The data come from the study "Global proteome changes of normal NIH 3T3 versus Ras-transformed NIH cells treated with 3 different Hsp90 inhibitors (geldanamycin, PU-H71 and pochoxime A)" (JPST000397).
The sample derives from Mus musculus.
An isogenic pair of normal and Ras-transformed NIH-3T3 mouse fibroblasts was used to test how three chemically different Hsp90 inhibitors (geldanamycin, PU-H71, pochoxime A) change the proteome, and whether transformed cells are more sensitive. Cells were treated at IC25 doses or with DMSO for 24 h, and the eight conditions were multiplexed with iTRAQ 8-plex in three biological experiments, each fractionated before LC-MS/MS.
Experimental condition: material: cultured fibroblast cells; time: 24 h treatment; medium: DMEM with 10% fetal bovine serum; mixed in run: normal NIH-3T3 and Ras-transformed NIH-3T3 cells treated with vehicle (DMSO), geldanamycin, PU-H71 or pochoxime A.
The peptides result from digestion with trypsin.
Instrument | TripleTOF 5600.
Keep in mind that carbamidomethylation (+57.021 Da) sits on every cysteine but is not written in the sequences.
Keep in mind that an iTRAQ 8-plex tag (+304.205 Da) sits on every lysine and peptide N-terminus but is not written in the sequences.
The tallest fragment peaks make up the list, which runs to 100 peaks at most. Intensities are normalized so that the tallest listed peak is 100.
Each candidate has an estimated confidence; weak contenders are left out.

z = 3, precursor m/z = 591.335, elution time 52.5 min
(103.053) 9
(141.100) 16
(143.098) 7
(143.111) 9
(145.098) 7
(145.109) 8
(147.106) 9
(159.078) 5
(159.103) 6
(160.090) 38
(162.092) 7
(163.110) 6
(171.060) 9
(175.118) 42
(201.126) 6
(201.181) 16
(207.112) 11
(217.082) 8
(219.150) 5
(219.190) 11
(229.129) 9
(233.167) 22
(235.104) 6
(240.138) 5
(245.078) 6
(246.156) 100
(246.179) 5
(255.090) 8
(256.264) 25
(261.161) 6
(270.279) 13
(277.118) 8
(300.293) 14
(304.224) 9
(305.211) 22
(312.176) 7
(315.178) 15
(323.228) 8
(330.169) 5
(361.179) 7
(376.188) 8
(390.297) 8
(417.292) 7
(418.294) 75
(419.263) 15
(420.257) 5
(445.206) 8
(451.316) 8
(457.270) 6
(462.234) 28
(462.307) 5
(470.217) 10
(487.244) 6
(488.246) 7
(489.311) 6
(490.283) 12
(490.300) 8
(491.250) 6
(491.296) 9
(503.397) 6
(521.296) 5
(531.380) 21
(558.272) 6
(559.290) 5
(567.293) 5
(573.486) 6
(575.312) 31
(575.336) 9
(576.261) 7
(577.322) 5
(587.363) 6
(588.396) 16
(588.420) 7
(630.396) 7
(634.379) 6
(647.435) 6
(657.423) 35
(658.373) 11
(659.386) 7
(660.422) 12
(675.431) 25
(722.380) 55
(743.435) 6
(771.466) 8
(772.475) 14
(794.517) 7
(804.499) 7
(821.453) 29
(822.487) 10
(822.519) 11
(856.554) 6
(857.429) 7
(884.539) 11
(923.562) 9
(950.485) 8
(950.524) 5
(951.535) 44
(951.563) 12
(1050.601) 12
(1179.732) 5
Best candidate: LLGSFEVFITDAR (very strong)
Modified residues: only the fixed ones | Formula: C75[13C]7H130N19[15N]O23 | Monoisotopic mass: 1770.9823 Da | Matched intensity: 49% | Bond coverage: 12 of 12 | From protein: Ribosomal L1 domain-containing protein 1 (Rsl1d1, Q8BVY0) | Residues: 147-159 | Observed mass: 1770.983 Da | Order not fixed by the main ion series: none
Peaks accounted for: 175.118 is y1; 217.082 is internal TD; 229.129 is y2-NH3; 246.156 is y2; 277.118 is internal FE; 305.211 is intact tag; 361.179 is y3; 376.188 is internal FEV; 390.297 is a1; 418.294 is b1; 445.206 is y4-NH3; 462.234 is y4; 531.380 is b2; 575.312 is y5; 588.396 is b3; 647.435 is a4; 657.423 is b4-H2O; 675.431 is b4; 722.380 is y6; 804.499 is b5-H2O; 821.453 is y7; 822.487 is b5; 950.485 is y8; 951.535 is b6; 1050.601 is b7